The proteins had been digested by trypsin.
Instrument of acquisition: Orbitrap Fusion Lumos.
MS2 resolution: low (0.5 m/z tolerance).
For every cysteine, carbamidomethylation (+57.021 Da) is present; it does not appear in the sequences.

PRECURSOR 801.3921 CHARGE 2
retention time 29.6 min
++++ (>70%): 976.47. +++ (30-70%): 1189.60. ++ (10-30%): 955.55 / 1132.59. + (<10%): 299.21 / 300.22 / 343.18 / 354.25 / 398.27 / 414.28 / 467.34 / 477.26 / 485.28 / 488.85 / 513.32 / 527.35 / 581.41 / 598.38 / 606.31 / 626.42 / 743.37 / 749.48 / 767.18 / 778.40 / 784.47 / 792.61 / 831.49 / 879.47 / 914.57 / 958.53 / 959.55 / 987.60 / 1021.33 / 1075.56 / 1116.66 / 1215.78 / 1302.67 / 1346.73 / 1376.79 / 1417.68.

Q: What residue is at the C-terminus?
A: Arginine, written R.

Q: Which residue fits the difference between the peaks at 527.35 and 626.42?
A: The spacing comes out at 99.07. That corresponds to valine (V), residue mass 99.07.

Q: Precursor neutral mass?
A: In daltons, 1600.770, from (m/z − 1.00728) × 2.

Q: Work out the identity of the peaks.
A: 477.26: y5+, 606.31: y6+ +E, 778.40: y8+ +GD, 879.47: y9+ +T, 976.47: y10+ +P, 488.85: y10++, 1075.56: y11+ +V, 1132.59: y12+ +G, 1189.60: y13+ +G, 1302.67: y14+ +I, 1417.68: y15+ +D, 300.22: b3+ +ALD, 527.35: b6+ +IGG, 626.42: b7+ +V, 958.53: y10-H2O+, 598.38: a7+, 792.61: precursor-H2O++

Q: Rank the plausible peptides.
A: ALDIGGVPTGDESGASR, 99%

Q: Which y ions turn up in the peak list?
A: y5, y6, y8, y9, y10, y11, y12, y13, y14 and y15.

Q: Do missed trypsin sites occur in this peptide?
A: No site was missed.

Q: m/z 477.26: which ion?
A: The signal at m/z 477.26 corresponds to y5+, namely the last 5 residues (SGASR), charge 1+.